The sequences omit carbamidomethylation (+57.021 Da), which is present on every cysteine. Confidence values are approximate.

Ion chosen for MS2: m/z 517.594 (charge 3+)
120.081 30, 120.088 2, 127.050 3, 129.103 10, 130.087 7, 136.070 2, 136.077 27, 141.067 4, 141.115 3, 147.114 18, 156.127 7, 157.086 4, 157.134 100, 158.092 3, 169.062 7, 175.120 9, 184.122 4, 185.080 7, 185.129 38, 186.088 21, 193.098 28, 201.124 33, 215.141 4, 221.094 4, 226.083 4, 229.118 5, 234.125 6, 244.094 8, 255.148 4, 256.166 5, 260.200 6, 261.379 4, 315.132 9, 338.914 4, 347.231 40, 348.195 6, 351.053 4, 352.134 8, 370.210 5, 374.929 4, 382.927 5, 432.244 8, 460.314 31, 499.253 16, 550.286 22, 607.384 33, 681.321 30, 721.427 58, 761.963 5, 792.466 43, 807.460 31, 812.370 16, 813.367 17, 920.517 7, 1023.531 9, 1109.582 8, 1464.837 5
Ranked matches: {"[Carbamyl]-IANECQANFISIK": "99%"}
Modifications: carbamylation on the N-terminus | Monoisotopic mass: 1549.7559 Da | Share of listed intensity explained: 35% | Bonds covered: 8 of 12
Peak assignments: imm(F) 120.081 | a1 129.103 | y1-NH3 130.087 | y1 147.114 | y2 260.200 | int(ANE) 315.132 | y3 347.231 | int(FIS) 348.195 | y4 460.314 | y5 607.384 | y6 721.427 | y7 792.466 | y8 920.517

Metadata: organism=Homo sapiens. Fragmented using HCD.